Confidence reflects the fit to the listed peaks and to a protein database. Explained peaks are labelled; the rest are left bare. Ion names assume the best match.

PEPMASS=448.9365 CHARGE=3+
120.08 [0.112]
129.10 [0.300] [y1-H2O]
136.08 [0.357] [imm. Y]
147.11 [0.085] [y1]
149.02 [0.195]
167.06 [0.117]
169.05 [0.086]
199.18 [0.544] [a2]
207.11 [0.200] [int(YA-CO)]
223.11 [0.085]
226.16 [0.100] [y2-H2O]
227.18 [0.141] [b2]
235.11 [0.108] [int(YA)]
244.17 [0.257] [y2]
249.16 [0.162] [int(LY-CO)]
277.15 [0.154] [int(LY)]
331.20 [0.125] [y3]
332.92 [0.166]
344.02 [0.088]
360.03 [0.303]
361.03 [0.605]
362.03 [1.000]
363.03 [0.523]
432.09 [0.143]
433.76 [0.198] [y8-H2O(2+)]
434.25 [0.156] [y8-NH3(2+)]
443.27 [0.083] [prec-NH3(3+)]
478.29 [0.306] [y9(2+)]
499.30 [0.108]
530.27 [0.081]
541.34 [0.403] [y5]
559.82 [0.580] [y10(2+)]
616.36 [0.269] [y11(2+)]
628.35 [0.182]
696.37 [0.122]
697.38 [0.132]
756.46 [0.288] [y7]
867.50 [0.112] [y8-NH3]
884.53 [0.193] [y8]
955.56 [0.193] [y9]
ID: ILYAQSKPISPK, 0.99
Molecular formula: C63H105N15O17 | Calculated monoisotopic mass: 1343.7813 Da | Mass error: +4.7 ppm | Cleavages seen: 9 of 11 | Protein: Protein FAM83D (FAM83D, Q9H4H8) | Position in protein: 289-300 | Neutral mass: 1343.788 Da | Stretches of unproven order: S6-K7, P8-I9

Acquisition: In terms of species, the sample is from Homo sapiens. The digesting enzyme was trypsin. Fragmentation used: HCD.